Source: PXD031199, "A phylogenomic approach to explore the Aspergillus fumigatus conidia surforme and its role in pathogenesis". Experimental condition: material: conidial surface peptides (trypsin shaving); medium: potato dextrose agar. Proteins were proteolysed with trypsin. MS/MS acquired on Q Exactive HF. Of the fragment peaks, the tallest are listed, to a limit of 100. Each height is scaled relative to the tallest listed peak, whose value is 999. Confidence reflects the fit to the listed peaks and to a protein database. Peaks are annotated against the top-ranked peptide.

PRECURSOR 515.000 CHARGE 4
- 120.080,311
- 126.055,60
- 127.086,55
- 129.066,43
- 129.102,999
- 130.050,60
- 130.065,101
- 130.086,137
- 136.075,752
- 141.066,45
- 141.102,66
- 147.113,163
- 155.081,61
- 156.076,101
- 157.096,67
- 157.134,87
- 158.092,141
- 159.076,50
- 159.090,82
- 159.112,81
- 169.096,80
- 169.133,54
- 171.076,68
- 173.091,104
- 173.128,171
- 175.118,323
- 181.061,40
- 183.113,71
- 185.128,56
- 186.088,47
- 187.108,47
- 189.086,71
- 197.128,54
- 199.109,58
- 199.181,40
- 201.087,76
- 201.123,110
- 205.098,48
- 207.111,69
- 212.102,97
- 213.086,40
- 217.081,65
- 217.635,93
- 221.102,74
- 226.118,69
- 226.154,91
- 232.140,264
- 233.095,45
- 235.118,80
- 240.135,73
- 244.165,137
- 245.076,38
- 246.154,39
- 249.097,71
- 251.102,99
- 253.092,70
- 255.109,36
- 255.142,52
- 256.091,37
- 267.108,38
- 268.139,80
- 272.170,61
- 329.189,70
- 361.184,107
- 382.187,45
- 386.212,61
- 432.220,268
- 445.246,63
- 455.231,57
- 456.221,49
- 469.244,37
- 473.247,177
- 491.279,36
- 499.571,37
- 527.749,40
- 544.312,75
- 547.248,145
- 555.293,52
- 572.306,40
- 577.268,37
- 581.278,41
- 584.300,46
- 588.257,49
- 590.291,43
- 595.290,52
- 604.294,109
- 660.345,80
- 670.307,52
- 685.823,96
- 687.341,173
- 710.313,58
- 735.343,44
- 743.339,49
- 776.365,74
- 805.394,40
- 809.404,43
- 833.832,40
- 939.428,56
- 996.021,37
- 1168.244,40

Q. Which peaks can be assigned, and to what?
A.
m/z 175.118: y1
m/z 232.140: y2
m/z 361.184: y3
m/z 432.220: y4
m/z 547.248: y5
m/z 710.313: y6
m/z 604.294: y11(2+)
m/z 685.823: y12(2+)
m/z 743.339: y13(2+)
m/z 386.212: b3
m/z 473.247: b4
m/z 687.341: b6
m/z 158.092: y1-17
m/z 805.394: y7-18
m/z 595.290: y11-18(2+)
m/z 268.139: b2-17
m/z 455.231: b4-18
m/z 456.221: b4-17
m/z 555.293: b5-17
m/z 670.307: b6-17
m/z 136.075: imm Y

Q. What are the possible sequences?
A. QRTSVDYGNRGIYDAEGR (0.99)

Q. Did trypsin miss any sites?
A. It contains 2, located after R2 and R10.

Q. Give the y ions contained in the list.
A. y1, y2, y3, y4, y5, y6, y11, y12 and y13.

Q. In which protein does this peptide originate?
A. Velvet domain-containing protein (IFM46972_05146, A0A8H3RTD1, Aspergillus udagawae), residues 266 to 283 (shared; other genes: 5).